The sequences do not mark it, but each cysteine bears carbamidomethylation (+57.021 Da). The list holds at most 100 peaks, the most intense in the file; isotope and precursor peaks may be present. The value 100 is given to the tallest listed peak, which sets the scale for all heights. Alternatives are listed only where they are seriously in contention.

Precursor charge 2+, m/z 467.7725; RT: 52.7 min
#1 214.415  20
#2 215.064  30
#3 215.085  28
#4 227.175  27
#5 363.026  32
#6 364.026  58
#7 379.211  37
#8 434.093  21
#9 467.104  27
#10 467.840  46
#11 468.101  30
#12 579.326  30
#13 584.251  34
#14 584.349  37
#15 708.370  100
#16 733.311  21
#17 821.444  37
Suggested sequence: LLEK(+72.02)FGR
Confidence in the match: low
Not ruled out: ILEEFRK, very low; LLLTDFGR, very low
Another sequence also explains some of the peaks.
Neutral mass: 933.530 Da
Ion assignments under the best match: 227.175: b2, 379.211: y3, 579.326: y4, 708.370: y5, 821.444: y6

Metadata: The biological source of the sample is Homo sapiens. Recorded for this sample: strain: HepG2; material: cells; health: hepatoblastoma; genotype: wild type; extract: lysine lactylation peptide enrichment (pan anti-Kla). Enzyme used for proteolysis: trypsin. The mass spectrometer used was Q Exactive HF, with HCD as the fragmentation method.